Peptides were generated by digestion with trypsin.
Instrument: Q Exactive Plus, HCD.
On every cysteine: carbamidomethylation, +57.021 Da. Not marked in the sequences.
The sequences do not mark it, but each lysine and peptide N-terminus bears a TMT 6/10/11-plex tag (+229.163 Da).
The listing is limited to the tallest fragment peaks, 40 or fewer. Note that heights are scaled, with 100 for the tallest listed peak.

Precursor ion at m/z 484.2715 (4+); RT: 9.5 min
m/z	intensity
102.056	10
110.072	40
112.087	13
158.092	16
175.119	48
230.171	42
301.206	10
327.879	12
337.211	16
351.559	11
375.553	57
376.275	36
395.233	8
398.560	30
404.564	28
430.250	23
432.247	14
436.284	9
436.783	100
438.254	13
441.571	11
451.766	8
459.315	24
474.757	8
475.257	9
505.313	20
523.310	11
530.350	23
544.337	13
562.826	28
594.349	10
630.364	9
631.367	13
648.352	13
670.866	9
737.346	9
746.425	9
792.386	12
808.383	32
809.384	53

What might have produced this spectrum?
VKADHDSEAM(ox)K, 0.99

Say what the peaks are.
* 436.783 = b4²⁺
* 375.553 = b6³⁺
* 230.171 = tag ion
* 110.072 = Imm-H
* 376.275 = y1
* 562.826 = b6²⁺
* 404.564 = b7³⁺
* 459.315 = y2-CH4SO
* 530.350 = y3-CH4SO
* 505.313 = b5²⁺
* 337.211 = b5³⁺
* 523.310 = y2
* 594.349 = y3
* 102.056 = Imm-E
* 670.866 = b8²⁺
* 746.425 = y5-CH4SO

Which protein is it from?
Talin-1 (TLN1, P54939), residues 2443 to 2453.

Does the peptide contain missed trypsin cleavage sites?
The count is 1, after K2.

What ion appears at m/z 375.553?
m/z 375.553 represents b6³⁺, namely the first 6 residues (VKADHD), charge 3+.

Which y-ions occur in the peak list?
y1, y2 and y3.